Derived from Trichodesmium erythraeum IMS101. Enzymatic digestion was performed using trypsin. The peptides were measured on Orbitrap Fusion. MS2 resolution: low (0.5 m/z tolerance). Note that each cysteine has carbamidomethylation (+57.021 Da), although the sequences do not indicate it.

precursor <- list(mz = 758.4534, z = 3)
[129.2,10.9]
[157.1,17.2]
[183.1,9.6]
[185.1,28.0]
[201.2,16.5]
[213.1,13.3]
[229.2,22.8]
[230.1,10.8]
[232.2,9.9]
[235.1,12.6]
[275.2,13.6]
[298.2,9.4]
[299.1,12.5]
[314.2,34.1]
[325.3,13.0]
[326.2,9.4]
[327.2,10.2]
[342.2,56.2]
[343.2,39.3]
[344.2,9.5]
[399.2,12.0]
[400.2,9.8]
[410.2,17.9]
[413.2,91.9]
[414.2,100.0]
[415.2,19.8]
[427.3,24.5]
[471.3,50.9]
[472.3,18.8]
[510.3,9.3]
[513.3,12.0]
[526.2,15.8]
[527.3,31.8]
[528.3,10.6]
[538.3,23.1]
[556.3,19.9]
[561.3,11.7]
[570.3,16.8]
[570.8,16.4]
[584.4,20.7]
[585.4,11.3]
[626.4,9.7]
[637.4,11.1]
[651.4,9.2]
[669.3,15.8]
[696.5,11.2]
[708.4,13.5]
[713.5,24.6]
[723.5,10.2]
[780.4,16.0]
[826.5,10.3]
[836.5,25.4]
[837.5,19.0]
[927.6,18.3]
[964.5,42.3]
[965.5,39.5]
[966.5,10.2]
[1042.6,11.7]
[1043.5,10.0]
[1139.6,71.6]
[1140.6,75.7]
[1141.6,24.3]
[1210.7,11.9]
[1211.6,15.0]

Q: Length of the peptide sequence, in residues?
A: 21 amino acid residues.

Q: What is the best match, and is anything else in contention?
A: {"LAELKPIAQVAPDTIELPVKK": "very high, 99%"}

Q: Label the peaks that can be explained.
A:
- 157.1: a2+
- 185.1: b2+
- 275.2: y2+
- 314.2: b3+
- 399.2: a4+
- 414.2: y7++
- 427.3: b4+
- 471.3: y4+
- 472.3: y4+ isotope
- 538.3: b5-NH3+
- 570.3: y10++
- 584.4: y5+
- 713.5: y6+
- 826.5: y7+
- 836.5: b8+
- 927.6: y8+
- 964.5: b9+
- 1042.6: y9+
- 1139.6: y10+
- 1210.7: y11+

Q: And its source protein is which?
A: von Willebrand factor, type A (Tery_1244, Q116I2), residues 235 to 255.

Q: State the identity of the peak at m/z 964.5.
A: Peak at m/z 964.5, assigned b9+: the first 9 residues (LAELKPIAQ), charge 1+.

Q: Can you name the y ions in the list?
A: y2, y4, y5, y6, y7, y8, y9, y10 and y11.

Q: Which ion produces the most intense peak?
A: That's y7++ at m/z 414.2, in other words the last 7 residues (IELPVKK), charge 2+.